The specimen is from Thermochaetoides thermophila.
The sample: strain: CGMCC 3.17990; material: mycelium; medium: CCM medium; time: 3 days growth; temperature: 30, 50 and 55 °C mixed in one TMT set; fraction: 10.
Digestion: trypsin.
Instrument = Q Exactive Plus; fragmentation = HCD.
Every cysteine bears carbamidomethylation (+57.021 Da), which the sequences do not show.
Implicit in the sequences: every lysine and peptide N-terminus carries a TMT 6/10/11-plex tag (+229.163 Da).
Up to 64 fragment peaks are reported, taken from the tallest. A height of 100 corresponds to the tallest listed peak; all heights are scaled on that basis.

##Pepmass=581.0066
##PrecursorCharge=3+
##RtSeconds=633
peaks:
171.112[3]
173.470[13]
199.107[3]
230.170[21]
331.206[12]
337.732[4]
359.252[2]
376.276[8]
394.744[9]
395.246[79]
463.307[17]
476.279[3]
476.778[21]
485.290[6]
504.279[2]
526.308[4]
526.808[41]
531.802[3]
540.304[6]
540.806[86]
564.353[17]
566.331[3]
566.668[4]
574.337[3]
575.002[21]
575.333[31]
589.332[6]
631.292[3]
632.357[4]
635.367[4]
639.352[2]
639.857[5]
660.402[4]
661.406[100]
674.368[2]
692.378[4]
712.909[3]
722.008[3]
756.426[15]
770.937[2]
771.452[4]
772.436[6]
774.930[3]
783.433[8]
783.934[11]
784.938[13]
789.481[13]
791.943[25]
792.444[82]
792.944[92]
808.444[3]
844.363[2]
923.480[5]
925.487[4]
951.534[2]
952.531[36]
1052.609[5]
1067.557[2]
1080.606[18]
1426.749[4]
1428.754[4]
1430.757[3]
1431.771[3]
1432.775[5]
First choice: SKDYQPTSK (confidence 99%)
Formula: C69[13C]12H132N15[15N]3O23 | Theoretical neutral mass: 1740.0026 Da | Error: -2.7 ppm | Explained intensity: 57% | Backbone bonds with an ion: 8 of 8 | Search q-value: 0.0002 | Protein's organism: Chaetomium thermophilum | Precursor neutral mass: 1739.998 Da
Marked peaks:
171.11  PT-CO internal
199.11  PT internal
230.17  whole tag
331.21  y4++
337.73  b2++
359.25  y1-NH3
376.28  y1
395.25  b3++
463.31  y2
476.78  b4++
531.80  b5-H2O++
540.81  b5++
564.35  y3
575.00  p-H2O+++
575.33  p-NH3+++
589.33  b6++
639.86  b7++
661.41  y4
674.37  b8-H2O++
712.91  y8++
771.45  y5-H2O
772.44  y5-NH3
789.48  b3
952.53  y6
1052.61  a5
1067.56  y7
1080.61  b5